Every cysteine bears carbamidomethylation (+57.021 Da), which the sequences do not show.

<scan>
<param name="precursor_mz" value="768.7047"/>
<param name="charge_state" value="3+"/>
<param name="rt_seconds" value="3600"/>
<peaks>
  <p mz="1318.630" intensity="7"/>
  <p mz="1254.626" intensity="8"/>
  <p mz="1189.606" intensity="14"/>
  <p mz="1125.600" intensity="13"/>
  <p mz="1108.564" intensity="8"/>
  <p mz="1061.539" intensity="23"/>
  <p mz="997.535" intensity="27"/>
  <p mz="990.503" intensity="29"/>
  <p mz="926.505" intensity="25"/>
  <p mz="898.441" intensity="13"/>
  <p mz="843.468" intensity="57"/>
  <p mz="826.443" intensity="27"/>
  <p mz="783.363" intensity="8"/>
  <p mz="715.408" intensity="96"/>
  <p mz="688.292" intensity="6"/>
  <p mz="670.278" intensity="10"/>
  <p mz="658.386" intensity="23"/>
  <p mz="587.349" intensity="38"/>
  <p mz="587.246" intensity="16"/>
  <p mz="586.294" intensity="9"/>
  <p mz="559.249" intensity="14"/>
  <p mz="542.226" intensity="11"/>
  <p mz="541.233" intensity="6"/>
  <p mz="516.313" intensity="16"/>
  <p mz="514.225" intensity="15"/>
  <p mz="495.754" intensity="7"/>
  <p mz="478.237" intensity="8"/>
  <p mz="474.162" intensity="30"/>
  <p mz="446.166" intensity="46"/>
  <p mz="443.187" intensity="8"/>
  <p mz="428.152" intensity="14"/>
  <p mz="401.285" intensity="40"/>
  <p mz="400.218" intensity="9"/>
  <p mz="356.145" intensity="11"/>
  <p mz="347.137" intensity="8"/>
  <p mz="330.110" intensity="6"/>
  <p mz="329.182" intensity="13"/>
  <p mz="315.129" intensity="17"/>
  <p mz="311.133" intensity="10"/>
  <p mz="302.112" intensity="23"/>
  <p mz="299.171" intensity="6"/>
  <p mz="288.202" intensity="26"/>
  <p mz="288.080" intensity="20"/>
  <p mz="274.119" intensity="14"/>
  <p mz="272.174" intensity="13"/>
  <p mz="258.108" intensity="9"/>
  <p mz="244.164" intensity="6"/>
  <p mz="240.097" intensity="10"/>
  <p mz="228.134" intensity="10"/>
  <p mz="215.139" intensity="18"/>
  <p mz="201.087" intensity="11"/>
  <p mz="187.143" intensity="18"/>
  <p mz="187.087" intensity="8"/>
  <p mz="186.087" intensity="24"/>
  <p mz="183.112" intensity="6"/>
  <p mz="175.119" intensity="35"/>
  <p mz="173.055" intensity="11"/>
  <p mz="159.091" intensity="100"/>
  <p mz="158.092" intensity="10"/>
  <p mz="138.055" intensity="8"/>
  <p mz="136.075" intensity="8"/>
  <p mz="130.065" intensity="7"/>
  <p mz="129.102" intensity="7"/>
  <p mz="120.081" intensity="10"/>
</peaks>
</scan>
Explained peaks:
175.119,y1
288.202,y2
401.285,y3
516.313,y4
587.349,y5
658.386,y6
715.408,y7
843.468,y8
990.503,y9
495.754,y9++
1061.539,y10
1189.606,y11
1318.630,y12
173.055,b2
288.080,b3
474.162,b4
587.246,b5
688.292,b6
158.092,y1-NH3
826.443,y8-NH3
926.505,y9-CH4SO
997.535,y10-CH4SO
1125.600,y11-CH4SO
586.294,y11-H2O++
670.278,b6-H2O
783.363,b7-H2O
446.166,a4
559.249,a5
186.087,internal-NA
187.143,internal-IT-CO
201.087,internal-AE
215.139,internal-IT
228.134,internal-LN
240.097,internal-EQ-H2O
258.108,internal-EQ
274.119,internal-DW-CO
299.171,internal-LNA
302.112,internal-DW
315.129,internal-NAE
329.182,internal-TLN
347.137,internal-QAM[Oxidation]
400.218,internal-TLNA
443.187,internal-NAEQ
159.091,immonium W
ID: GDDWITLNAEQAM[Oxidation]QGAADILR (99%)
Modified residues: oxidation on M13 | Calculated mass: 2303.0852 Da | Precursor mass error: +3.1 ppm | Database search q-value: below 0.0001 | Observed mass: 2303.092 Da

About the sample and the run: The peptides result from digestion with trypsin. Spectra were acquired by HCD fragmentation; the instrument was Q Exactive.